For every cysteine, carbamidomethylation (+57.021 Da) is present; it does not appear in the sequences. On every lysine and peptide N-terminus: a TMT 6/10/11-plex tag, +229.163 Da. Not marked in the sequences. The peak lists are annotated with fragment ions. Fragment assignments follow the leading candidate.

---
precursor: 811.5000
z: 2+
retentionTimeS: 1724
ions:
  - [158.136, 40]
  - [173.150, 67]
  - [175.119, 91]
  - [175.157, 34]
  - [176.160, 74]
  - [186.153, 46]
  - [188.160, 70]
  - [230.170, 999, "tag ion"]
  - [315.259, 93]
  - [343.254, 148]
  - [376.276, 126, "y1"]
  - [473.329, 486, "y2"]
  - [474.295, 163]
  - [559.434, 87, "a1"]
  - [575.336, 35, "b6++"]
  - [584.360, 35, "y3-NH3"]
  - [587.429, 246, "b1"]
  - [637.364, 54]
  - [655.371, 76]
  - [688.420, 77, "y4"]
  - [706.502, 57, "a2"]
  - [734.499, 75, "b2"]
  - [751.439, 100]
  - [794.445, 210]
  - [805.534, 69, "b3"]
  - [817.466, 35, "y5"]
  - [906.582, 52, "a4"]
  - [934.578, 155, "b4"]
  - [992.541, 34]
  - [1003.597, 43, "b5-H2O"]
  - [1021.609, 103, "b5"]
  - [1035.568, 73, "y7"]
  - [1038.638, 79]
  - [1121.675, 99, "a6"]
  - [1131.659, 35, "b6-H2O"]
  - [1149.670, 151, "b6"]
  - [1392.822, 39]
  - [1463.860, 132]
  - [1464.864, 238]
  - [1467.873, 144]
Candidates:
- KFAESQPK (confidence 99%)
Modifications: only the fixed ones
Chemical formula: C66[13C]12H127N14[15N]3O19
Mass error: +2.9 ppm
Matched intensity: 61%
Bonds covered: 7 of 7
Protein: Elongation factor 1-gamma (Eef1g, Q9D8N0)
Position in protein: 220-227
Precursor neutral mass: 1620.985 Da
Stretches of unproven order: none

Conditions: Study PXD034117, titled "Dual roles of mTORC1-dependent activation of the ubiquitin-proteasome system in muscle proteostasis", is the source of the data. The sample analysed here came from Mus musculus. Sample details: material: skeletal muscle. Digest: trypsin. Instrument | Q Exactive HF.